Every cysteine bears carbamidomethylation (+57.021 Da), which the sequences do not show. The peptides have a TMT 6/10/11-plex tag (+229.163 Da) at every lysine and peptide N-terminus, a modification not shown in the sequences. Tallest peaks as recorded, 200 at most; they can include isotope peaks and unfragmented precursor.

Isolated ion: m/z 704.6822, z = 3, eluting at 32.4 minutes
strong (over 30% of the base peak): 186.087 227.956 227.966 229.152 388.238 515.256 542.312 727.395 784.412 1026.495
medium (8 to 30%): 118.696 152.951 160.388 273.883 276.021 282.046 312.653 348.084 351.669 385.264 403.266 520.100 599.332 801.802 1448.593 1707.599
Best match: ASPGGQGQSSPAQQSPQDR, probable, 90%
Elemental formula: C82[13C]4H139N28[15N]O33 | Precursor error: +2.5 ppm | Bond coverage: 7 of 18 | Protein: Homeotic protein female sterile (fs(1)h, P13709) | Residues: 1979-1997 | Precursor neutral mass: 2111.025 Da | Order not fixed by the main ion series: A1-S2, P3-G4, Q8-S10, P11-S15, P16-R19
Ion assignments: 186.087 = internal GQ, 388.238 = b2, 515.256 = y4, 542.312 = b4, 599.332 = b5, 727.395 = b6, 784.412 = b7, 1026.495 = y9

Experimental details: The sample was taken from Drosophila melanogaster. 18-24 h embryos lysed in NP40 buffer; anti-HA magnetic bead IP; methanol/chloroform precipitation, trypsin digestion, TMT10plex labelling, pooled; MudPIT (C18/SCX) nanoLC-MS/MS with data-dependent HCD on Orbitrap. Conditions of this sample: material: embryos; time: 18-24 h after egg laying; extract: anti-HA immunoprecipitation; mixed conditions: BRWD3-HA IP and Oregon-R control IP, 3 replicates each. Digestion was done with trypsin. Mass spectrometer: Orbitrap Fusion. Fragmentation method: HCD.